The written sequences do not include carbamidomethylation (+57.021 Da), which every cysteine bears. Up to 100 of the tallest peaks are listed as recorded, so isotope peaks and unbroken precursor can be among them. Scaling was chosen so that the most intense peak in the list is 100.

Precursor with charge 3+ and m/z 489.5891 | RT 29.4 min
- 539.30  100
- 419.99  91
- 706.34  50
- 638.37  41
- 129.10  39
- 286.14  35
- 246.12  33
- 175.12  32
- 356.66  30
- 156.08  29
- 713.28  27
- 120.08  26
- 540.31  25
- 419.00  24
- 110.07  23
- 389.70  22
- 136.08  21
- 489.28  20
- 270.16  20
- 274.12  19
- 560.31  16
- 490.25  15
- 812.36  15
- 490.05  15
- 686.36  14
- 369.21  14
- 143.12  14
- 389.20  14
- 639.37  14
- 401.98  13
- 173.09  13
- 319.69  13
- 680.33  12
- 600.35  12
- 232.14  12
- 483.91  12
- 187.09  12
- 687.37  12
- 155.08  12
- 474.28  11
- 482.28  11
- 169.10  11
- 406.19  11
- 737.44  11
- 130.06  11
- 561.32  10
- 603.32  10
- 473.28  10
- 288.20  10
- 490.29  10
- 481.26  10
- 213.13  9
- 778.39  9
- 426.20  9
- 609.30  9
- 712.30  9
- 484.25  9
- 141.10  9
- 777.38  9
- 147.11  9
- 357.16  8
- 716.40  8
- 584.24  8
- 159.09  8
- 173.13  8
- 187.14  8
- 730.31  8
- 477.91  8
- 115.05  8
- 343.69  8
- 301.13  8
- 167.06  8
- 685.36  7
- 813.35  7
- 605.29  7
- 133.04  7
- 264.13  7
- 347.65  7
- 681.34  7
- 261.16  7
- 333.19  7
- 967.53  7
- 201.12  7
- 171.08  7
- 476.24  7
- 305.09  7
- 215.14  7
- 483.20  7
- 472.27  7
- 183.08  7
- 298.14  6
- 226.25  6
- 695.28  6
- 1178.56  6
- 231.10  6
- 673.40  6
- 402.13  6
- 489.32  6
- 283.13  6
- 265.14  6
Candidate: QAYHTEVVGGHLR, 99%
PTMs: none
Elemental formula: C64H99N21O19
Calculated mass: 1465.7426 Da
Precursor error: +1.9 ppm
Intensity explained: 34%
Bond coverage: 8 of 12
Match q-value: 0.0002
Neutral mass: 1465.745 Da
Peak identities: 175.12 (y1) | 288.20 (y2) | 213.13 (y3²⁺) | 482.28 (y4) | 539.30 (y5) | 270.16 (y5²⁺) | 638.37 (y6) | 319.69 (y6²⁺) | 737.44 (y7) | 967.53 (y9) | 730.31 (b6) | 183.08 (b2-NH3) | 483.20 (b4-NH3) | 584.24 (b5-NH3) | 712.30 (b6-H2O) | 713.28 (b6-NH3) | 356.66 (b6-H2O²⁺) | 812.36 (b7-NH3) | 406.19 (b7-H2O²⁺) | 483.91 (p-NH3³⁺) | 110.07 (immonium H) | 136.08 (immonium Y) | 357.16 (b6-H2O²⁺+i) | 484.25 (p-NH3³⁺+i) | 540.31 (y5+i) | 639.37 (y6+i) | 813.35 (b7-NH3+i)

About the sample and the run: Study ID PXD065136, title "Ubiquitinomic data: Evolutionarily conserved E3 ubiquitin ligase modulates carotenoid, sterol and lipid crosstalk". The analysed material came from Phaffia rhodozyma. Recorded for this sample: strain: CBS 6938; genotype: wild type; material: cells; time: 12 h culture; extract: K-ε-GG ubiquitin remnant peptide enrichment. Protease: trypsin. For these measurements the instrument was Q Exactive HF-X and fragmentation was done by HCD.